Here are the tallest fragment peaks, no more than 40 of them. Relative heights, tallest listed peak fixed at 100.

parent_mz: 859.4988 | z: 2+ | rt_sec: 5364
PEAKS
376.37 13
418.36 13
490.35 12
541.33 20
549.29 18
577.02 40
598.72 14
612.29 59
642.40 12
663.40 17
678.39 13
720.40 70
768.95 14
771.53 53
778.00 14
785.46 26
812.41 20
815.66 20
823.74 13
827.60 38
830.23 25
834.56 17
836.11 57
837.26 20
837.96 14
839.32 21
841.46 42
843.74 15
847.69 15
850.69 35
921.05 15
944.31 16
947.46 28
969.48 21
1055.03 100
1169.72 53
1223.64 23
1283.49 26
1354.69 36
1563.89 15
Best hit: [TMT6plex]-STMPTSLPNLAK[TMT6plex] - highly likely
Intensity explained: 21% | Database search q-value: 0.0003 | Protein match: Neurogenic locus notch homolog protein 2 (NOTCH2, Q04721) | Location: 2110-2121 | Protein's organism: Homo sapiens | Precursor neutral mass: 1716.983 Da
Peak annotations: y1 at 376.37 | y5 at 771.53 | y9 at 1169.72 | b2 at 418.36 | b3 at 549.29 | b6 at 834.56 | b7 at 947.46 | precursor-H2O²⁺ at 850.69

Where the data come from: The sample is from Homo sapiens. Conditions of this sample: fraction: 17. The sample was digested using trypsin. The mass spectrometer used was Orbitrap Fusion Lumos, with CID as the fragmentation method. Expect fragment mass errors of up to 0.5 m/z.